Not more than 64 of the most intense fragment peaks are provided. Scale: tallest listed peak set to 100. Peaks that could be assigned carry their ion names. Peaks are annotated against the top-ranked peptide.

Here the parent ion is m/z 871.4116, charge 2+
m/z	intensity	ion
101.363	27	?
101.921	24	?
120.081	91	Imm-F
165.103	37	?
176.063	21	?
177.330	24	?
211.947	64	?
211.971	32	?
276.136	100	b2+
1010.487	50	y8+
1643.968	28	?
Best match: FQQEAQAEYDQTRK (60%)
Precursor neutral mass: 1740.809 Da

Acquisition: The origin of the sample is Bacillus subtilis subsp. subtilis str. 168. Sample conditions: strain: 168. The proteins were cleaved with trypsin. Acquired on Q Exactive.